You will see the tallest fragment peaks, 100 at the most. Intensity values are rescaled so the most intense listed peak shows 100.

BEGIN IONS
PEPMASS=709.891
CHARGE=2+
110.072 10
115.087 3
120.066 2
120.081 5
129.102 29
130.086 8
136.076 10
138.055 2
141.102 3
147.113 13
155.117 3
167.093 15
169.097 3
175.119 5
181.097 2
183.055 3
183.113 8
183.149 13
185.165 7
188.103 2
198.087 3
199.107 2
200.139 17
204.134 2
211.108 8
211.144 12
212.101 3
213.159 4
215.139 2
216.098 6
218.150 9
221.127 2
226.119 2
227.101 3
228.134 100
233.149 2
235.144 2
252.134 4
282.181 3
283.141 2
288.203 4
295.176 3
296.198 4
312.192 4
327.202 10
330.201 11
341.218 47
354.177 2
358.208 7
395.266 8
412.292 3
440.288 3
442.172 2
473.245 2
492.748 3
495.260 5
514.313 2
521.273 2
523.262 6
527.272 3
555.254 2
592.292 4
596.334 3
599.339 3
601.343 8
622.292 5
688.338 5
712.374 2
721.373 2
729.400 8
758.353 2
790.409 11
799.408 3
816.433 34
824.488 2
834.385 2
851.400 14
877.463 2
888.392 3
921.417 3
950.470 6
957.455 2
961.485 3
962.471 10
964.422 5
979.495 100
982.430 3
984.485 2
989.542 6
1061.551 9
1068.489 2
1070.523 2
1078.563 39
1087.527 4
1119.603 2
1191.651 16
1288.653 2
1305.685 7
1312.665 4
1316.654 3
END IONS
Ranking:
1. INLVYSQSRPNK, probability 99%
Modifications: none
Explained intensity: 64%
Neutral mass: 1417.767 Da
Residues whose order the peaks leave open: P10-N11
Explained peaks: 147.113 -> y_1, 358.208 -> y_3, 514.313 -> y_4, 601.343 -> y_5, 729.400 -> y_6, 816.433 -> y_7, 979.495 -> y_8, 1078.563 -> y_9, 1191.651 -> y_10, 1305.685 -> y_11, 228.134 -> b_2, 341.218 -> b_3, 440.288 -> b_4, 129.102 -> y_1-H2O, 130.086 -> y_1-NH3, 712.374 -> y_6-NH3, 799.408 -> y_7-NH3, 961.485 -> y_8-H2O, 962.471 -> y_8-NH3, 1288.653 -> y_11-NH3, 211.108 -> b_2-NH3, 200.139 -> a_2, 412.292 -> a_4, 185.165 -> int. LV-CO, 188.103 -> int. SQ-CO, 198.087 -> int. SQ-H2O, 212.101 -> int. PN, 213.159 -> int. LV, 216.098 -> int. SQ, 327.202 -> int. NLV, 136.076 -> immonium Y

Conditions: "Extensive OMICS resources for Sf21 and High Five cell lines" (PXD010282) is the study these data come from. Organisms in this study: Spodoptera frugiperda and Trichoplusia ni. Experimental condition: strain: Sf21; material: cells; extract: tryptic peptides, high pH reversed-phase prefractionated; method: MaxQuant Andromeda peak list, HCD FTMS. The proteins had been digested by trypsin. Fragments with a clear isotope pattern were recalculated as singly charged ions.